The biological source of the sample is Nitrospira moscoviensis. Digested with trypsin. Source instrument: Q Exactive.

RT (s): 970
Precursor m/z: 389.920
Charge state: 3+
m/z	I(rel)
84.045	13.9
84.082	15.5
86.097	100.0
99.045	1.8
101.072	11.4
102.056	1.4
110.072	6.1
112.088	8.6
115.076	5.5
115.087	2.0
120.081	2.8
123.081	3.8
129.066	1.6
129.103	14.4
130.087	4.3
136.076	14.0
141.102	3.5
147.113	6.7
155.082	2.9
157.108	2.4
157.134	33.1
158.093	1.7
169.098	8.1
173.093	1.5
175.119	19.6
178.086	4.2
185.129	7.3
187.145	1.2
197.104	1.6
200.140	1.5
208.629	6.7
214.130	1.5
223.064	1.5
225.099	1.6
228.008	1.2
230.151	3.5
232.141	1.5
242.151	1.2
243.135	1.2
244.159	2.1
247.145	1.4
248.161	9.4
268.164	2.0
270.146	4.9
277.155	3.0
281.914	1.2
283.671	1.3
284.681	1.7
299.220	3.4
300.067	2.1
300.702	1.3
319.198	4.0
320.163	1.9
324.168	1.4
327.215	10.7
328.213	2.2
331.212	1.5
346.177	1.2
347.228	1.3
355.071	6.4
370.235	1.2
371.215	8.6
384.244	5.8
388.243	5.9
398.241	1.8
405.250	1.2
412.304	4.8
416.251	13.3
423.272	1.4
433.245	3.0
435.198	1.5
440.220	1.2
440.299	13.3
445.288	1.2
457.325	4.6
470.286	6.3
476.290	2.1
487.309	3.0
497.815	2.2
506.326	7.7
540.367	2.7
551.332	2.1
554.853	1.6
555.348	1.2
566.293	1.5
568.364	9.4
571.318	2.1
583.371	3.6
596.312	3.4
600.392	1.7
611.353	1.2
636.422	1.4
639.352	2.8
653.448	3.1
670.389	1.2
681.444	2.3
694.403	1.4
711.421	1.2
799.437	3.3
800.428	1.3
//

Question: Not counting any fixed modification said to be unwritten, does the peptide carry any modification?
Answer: No, none.

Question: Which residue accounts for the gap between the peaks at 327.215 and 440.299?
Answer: Subtraction gives 113.084, which matches the residue mass of leucine or isoleucine (L/I) (113.084).

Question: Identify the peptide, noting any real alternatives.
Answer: RGLLQLVGRR
Reliability: 99%

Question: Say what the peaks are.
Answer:
mz,ion
86.097,Imm-L/I
175.119,y1
84.045,Imm-Q-NH3
440.299,b4
101.072,Imm-Q
327.215,b3
568.364,b5
371.215,y3-NH3
112.088,Imm-R-NH3
506.326,y9++
470.286,y4-NH3
388.243,y3
384.244,prec-NH3+++
412.304,a4
583.371,y5-NH3
299.220,a3
653.448,a6
487.309,y4
540.367,a5
157.108,y1-H2O
681.444,b6
497.815,y9-NH3++
551.332,b5-NH3
244.159,y4++
398.241,internal QLVG
600.392,y5
284.681,b5++
158.093,y1-NH3
197.104,b2-NH3
214.130,b2
423.272,b4-NH3
300.702,y5++
242.151,internal LQ
711.421,y6-NH3
Looks chimeric with: AKLYYIPATK, charge 3, m/z 389.90; its peaks: y1 147.113, b2 200.140, y2 248.161, y3 319.198, y4 416.251, b4 476.290, b5 639.352